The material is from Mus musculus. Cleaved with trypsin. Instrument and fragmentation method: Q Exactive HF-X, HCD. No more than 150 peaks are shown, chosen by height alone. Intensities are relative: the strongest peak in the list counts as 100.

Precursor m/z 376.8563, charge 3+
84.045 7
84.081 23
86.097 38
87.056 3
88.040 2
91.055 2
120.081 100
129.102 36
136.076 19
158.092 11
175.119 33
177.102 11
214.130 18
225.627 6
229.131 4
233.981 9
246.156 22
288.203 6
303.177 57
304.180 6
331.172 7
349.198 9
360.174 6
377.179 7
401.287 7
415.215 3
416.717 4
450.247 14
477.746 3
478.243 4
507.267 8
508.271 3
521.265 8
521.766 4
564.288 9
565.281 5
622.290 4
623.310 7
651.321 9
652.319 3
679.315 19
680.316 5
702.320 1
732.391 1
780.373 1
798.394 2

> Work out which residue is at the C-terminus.
The residue is arginine (R).

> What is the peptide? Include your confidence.
SSRFSGGFGAR
Chance of being right: 99%

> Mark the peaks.
y1 = 175.119; y2 = 246.156; y3 = 303.177; y4 = 450.247; y4²⁺ = 225.627; y5 = 507.267; y6 = 564.288; y7 = 651.321; y8 = 798.394; y9²⁺ = 477.746; y10²⁺ = 521.265; b3 = 331.172; b4 = 478.243; b6 = 622.290; b7 = 679.315; y1-NH3 = 158.092; y2-NH3 = 229.131; y8-H2O = 780.373; imm F = 120.081; y3 isotope = 304.180; y5 isotope = 508.271; y10²⁺ isotope = 521.766; y7 isotope = 652.319; b7 isotope = 680.316

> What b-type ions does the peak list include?
b3, b4, b6 and b7.